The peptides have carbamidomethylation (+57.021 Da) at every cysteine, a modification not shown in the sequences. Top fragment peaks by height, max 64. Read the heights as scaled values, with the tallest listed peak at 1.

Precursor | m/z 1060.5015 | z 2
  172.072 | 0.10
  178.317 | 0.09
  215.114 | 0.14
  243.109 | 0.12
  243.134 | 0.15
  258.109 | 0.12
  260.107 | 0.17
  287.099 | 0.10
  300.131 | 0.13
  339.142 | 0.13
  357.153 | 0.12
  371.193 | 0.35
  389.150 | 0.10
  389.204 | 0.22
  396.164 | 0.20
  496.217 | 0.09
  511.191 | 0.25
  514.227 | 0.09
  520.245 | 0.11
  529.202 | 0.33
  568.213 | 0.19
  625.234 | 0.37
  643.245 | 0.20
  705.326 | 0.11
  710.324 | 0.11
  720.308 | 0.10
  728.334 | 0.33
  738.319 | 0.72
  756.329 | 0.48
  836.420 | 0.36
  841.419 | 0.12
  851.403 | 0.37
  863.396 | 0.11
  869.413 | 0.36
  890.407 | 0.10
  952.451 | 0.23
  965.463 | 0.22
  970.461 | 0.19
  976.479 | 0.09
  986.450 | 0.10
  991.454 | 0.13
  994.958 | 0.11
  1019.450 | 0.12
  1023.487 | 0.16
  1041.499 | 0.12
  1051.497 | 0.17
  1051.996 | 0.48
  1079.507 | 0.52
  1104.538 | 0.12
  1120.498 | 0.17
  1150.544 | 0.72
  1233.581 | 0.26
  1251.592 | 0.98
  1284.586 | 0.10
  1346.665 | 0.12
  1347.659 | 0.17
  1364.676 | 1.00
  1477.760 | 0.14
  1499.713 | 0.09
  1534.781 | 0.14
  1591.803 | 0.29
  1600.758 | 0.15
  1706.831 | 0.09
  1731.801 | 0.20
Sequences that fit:
- GGGAGGGDGGILTANEKSTMQEL [0.99]
PTMs: none | Molecular formula: C85H142N26O35S | Theoretical neutral mass: 2118.9852 Da | Share of listed intensity explained: 90% | Bonds covered: 18 of 22 | Observed mass: 2118.988 Da | Order not fixed by the main ion series: K17-S18, Q21-E22
Fragment matches:
389.204  y3+
520.245  y4+
836.420  y7+
965.463  y8+
1079.507  y9+
1150.544  y10+
1251.592  y11+
1364.676  y12+
1477.760  y13+
1534.781  y14+
1591.803  y15+
1706.831  y16+
172.072  b3+
243.109  b4+
300.131  b5+
357.153  b6+
529.202  b8+
643.245  b10+
756.329  b11+
869.413  b12+
970.461  b13+
1041.499  b14+
1284.586  b16+
1499.713  b18+
1600.758  b19+
1731.801  b20+
994.958  b22++
243.134  y2-H2O+
371.193  y3-H2O+
1233.581  y11-H2O+
1346.665  y12-H2O+
1347.659  y12-NH3+
339.142  b6-H2O+
396.164  b7-H2O+
511.191  b8-H2O+
568.213  b9-H2O+
625.234  b10-H2O+
738.319  b11-H2O+
851.403  b12-H2O+
952.451  b13-H2O+
1023.487  b14-H2O+
986.450  b22-NH3++
215.114  a4+
728.334  a11+
841.419  a12+
1051.497  precursor-H2O++
1051.996  precursor-NH3++
258.109  internal-QE
260.107  internal-MQ
287.099  internal-GGGD
389.150  internal-MQE

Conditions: The biological material was derived from Homo sapiens. The sample: method: Orbitrap Fusion Lumos, chymotrypsin digest, EThcD. The proteins underwent chymotrypsin digestion. Ions fragmented via HCD.